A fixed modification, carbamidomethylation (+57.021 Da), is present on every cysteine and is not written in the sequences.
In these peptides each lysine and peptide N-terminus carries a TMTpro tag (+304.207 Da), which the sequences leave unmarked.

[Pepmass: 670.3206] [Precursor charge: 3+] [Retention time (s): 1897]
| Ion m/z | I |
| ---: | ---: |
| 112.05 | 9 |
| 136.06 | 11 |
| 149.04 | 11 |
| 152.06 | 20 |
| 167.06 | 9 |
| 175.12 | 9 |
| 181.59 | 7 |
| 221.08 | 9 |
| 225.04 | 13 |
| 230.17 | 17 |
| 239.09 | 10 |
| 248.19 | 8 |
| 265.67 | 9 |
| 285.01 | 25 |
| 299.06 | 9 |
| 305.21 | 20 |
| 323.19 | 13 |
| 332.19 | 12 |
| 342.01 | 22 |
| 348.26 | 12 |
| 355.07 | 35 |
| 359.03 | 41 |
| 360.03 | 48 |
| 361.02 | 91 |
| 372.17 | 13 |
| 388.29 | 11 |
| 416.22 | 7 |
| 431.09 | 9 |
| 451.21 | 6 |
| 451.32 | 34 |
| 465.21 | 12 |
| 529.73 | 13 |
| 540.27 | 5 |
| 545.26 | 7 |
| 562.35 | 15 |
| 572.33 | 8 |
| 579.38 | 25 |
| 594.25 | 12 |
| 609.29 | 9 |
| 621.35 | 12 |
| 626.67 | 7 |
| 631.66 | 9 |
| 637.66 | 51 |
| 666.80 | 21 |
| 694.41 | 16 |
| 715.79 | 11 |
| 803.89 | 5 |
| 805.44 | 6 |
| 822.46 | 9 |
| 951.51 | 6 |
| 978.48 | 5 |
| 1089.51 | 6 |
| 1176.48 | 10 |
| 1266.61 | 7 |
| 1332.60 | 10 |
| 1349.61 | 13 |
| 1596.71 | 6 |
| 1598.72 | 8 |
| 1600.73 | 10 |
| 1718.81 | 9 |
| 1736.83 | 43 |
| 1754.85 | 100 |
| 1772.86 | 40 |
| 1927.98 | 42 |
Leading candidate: RS[Phospho]DGEEEQDQK
Confidence in the match: 99%
PTMs: phosphorylation on S2; Molecular formula: C66[13C]14H132N19[15N]4O34P; Error: +0.2 ppm; Intensity explained: 30%; Taxon: Mus musculus; Residues the ladder does not order: R1-D3, G4-E5
Fragment matches:
- 265.67: b2-H3PO4(2+)
- 305.21: cleaved tag
- 323.19: b3-H3PO4(2+)
- 372.17: b3(2+)
- 416.22: b5-H3PO4(2+)
- 451.32: y1
- 465.21: b5(2+)
- 529.73: b6(2+)
- 545.26: b7-H3PO4(2+)
- 562.35: y2-NH3
- 579.38: y2
- 594.25: b7(2+)
- 609.29: b8-H3PO4(2+)
- 637.66: p-H3PO4(3+)
- 666.80: b9-H3PO4(2+)
- 694.41: y3
- 715.79: b9(2+)
- 805.44: y4-NH3
- 822.46: y4
- 951.51: y5
- 1089.51: b7-H3PO4
- 1266.61: y8
- 1332.60: b9-H3PO4

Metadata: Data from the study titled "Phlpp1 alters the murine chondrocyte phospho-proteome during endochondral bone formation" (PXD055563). Organism: Mus musculus. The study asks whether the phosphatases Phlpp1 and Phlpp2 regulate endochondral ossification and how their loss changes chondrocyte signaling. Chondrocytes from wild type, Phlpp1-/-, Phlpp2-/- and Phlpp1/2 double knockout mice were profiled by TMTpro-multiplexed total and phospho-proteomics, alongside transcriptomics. The sample: material: chondrocytes; extract: phosphopeptide enriched (Fe-NTA); fraction: 03. Digest: trypsin. Instrument of acquisition: Orbitrap Fusion Lumos.